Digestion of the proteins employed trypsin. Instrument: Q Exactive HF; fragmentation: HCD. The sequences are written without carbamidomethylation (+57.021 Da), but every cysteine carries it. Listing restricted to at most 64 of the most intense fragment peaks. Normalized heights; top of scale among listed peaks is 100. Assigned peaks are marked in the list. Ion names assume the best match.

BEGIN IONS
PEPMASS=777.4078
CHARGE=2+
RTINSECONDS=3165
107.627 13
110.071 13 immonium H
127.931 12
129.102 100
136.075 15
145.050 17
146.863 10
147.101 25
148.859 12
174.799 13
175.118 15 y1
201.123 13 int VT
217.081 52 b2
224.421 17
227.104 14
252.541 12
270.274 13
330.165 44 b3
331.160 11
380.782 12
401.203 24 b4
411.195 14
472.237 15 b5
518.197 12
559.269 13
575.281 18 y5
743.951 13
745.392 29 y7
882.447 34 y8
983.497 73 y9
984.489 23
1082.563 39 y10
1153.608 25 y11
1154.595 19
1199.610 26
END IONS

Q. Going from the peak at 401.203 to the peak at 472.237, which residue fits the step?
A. Gap: 71.034 | Match: alanine (A) | Residue mass: 71.037

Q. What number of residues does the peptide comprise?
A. 15 amino acid residues.

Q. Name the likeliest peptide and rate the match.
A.
  SELAAVTHAVQQGSR - 0.99

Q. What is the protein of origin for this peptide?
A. TIR domain-containing protein (CHLRE_06g278186v5, A0A2K3DP27), residues 809 to 823.